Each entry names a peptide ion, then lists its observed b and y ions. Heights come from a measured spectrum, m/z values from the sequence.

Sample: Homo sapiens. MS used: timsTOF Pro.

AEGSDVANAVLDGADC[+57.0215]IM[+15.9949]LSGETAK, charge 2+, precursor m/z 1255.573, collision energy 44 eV
319.198 100 y3
505.262 58 y5
559.236 31 b6
815.353 66 b9
852.413 32 y8
914.421 67 b10
1545.649 29 b16

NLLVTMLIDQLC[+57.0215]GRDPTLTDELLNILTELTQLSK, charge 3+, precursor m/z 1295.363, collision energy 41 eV
341.218 100 b3
347.229 41 y3
475.287 91 y4
573.342 51 y10²⁺
576.335 57 y5
689.419 50 y6
785.459 56 b7
919.509 45 y8
971.000 60 b17²⁺
1145.678 24 y10
1315.689 45 y23²⁺

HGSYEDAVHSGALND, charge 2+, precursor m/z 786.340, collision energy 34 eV
248.088 29 y2
282.120 24 b3
361.172 52 y3
432.209 16 y4
445.183 25 b4
489.230 23 y5
574.226 47 b5
576.262 34 y6
689.253 30 b6
713.321 100 y7
760.290 21 b7
812.390 22 y8
859.358 38 b8
883.427 29 y9
996.417 35 b9
998.454 39 y10
1083.449 14 b10
1127.496 14 y11
1140.470 17 b11
1211.508 18 b12
1290.560 25 y12
1324.592 17 b13
1377.592 18 y13
1434.613 14 y14

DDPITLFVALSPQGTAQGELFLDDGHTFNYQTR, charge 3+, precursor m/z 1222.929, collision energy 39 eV
441.198 30 b4
542.246 81 b5
655.330 100 b6
677.295 97 y11²⁺
681.331 23 y5
802.398 33 b7
807.371 74 y13²⁺
901.467 26 b8
956.945 34 y16²⁺
972.504 31 b9
1020.974 31 y17²⁺
1085.588 39 b10
1172.620 46 b11
1248.083 26 y22²⁺
1291.599 43 y23²⁺
1348.141 13 y24²⁺
1383.660 31 y25²⁺
1433.194 41 y26²⁺